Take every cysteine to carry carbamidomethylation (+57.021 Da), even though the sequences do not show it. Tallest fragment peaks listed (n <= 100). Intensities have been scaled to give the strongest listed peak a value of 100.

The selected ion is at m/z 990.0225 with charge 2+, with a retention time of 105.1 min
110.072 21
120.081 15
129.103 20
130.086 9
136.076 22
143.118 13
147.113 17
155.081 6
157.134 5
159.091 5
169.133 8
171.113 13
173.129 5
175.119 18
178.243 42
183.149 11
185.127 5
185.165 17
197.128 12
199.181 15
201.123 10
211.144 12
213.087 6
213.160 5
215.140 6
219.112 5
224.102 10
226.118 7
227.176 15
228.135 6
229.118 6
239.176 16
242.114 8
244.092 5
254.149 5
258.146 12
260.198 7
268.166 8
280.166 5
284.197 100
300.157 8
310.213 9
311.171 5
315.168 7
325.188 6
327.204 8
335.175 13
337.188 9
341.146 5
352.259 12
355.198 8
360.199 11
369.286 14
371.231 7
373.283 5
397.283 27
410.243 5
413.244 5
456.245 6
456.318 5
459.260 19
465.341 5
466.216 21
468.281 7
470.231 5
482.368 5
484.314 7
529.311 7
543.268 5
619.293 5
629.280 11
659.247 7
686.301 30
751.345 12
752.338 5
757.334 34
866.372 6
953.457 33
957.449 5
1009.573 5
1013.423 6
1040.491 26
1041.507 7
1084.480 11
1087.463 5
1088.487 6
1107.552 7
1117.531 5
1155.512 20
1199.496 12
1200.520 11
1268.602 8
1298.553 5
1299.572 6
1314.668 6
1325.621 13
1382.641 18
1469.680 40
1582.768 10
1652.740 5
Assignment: GLLLISGGIDSPVAGYMGMK (almost certain, 99%)
Molecular formula: C88H147N21O26S2
Precursor mass error: +1.9 ppm
Matched intensity: 55%
Backbone bonds with an ion: 16 of 19
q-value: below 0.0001
Measured neutral mass: 1978.030 Da
Stretches of unproven order: G1-L2, P12-V13, G18-M19
Annotation: b3 at 284.197; y15 at 1469.680; y7 at 757.334; y9 at 953.457; y6 at 686.301; b4 at 397.283; y10 at 1040.491; immonium Y at 136.076; y4 at 466.216; y1-H2O at 129.103; y11 at 1155.512; y14 at 1382.641; y1 at 147.113; internal-LL at 227.176; internal-LL-CO at 199.181; a4 at 369.286; a2 at 143.118; y3 at 335.175; b2 at 171.113; y13 at 1325.621; internal-ISG at 258.146; internal-PV at 197.128; y5 at 629.280; internal-IS at 201.123; y16 at 1582.768; y1-NH3 at 130.086; internal-PVA at 268.166; internal-PV-CO at 169.133; internal-SPVA at 355.198; y12 at 1268.602; internal-ISGG at 315.168; internal-LISG at 371.231; internal-PVAG at 325.188; internal-GGI at 228.135; internal-ID at 229.118; internal-PVAGYM at 619.293; internal-IS-CO at 173.129

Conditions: The biological source of the sample is Moorella thermoacetica ATCC 39073. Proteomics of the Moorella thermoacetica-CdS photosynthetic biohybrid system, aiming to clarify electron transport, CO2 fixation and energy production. Experimental condition: strain: ATCC 39073. Digestion of the proteins employed trypsin. Measured on Orbitrap Fusion Lumos (HCD).